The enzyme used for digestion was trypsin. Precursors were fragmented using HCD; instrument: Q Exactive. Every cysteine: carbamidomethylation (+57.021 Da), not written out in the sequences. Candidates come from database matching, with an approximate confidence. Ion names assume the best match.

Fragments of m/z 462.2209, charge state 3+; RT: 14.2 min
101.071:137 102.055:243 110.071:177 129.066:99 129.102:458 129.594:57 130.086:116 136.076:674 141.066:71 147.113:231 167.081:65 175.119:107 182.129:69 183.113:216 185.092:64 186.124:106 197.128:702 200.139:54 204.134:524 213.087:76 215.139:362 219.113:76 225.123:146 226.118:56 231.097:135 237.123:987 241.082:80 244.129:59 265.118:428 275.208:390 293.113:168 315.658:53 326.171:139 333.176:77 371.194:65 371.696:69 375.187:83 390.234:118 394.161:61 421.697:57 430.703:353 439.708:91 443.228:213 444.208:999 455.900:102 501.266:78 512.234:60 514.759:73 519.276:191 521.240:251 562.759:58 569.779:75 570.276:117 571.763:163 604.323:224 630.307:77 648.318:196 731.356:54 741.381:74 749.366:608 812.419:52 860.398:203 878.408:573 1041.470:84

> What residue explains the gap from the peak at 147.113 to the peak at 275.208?
The two peaks differ by 128.095; this matches lysine (K), residue mass 128.095.

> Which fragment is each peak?
y1+ 147.113 | y2+ 275.208 | y3+ 390.234 | y4+ 519.276 | y5+ 648.318 | y6+ 749.366 | y6++ 375.187 | y7+ 878.408 | y7++ 439.708 | y8+ 1041.470 | y8++ 521.240 | y9++ 571.763 | y1-H2O+ 129.102 | y1-NH3+ 130.086 | y2-NH3++ 129.594 | y4-H2O+ 501.266 | y5-H2O+ 630.307 | y5-H2O++ 315.658 | y6-H2O+ 731.356 | y7-H2O+ 860.398 | y7-H2O++ 430.703 | y8-H2O++ 512.234 | y9-H2O++ 562.759 | b2-H2O+ 225.123 | b3-H2O+ 326.171 | a1+ 102.055 | a2+ 215.139 | Q[+0.9840]T-H2O internal 213.087 | Q[+0.9840]T internal 231.097 | TY-CO internal 237.123 | DK internal 244.129 | TY internal 265.118 | YQ[+0.9840] internal 293.113 | TYQ[+0.9840] internal 394.161 | immonium Y 136.076

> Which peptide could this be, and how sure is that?
ELTYQ[+0.9840]TEEDKK [99%]

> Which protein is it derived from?
Myosin-6 (MYH6, P13533), residues 1851 to 1861.